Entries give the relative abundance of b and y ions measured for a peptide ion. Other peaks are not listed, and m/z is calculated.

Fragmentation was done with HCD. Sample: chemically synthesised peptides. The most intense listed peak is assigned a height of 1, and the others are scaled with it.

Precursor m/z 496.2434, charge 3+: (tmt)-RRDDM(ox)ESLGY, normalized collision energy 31
182.081/0.77 [y1]
239.103/0.50 [y2]
271.690/0.04 [b2^2]
329.203/0.03 [b3^2]
352.187/0.02 [y3]
386.271/0.01 [b1]
386.717/0.37 [b4^2]
460.234/0.03 [b5^2]
524.756/0.17 [b6^2]
542.372/0.02 [b2]
568.272/0.62 [b7^2]
624.814/0.38 [b8^2]
653.325/1.00 [b9^2]
657.399/0.02 [b3]
772.426/0.05 [b4]

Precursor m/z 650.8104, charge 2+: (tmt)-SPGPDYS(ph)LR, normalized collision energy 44
175.119/1.00 [y1]
288.203/0.26 [y2]
317.202/0.87 [b1]
414.255/0.04 [b2]
471.276/0.41 [b3]
683.356/0.42 [b5]

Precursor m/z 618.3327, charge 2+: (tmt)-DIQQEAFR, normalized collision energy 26
175.119/1.00 [y1]
322.187/0.08 [y2]
345.197/0.66 [b1]
393.224/0.79 [y3]
458.281/0.30 [b2]
522.267/0.06 [y4]
650.326/0.16 [y5]
714.398/0.26 [b4]
778.384/0.25 [y6]
843.441/0.86 [b5]
891.468/0.57 [y7]
914.478/0.72 [b6]
1061.547/0.56 [b7]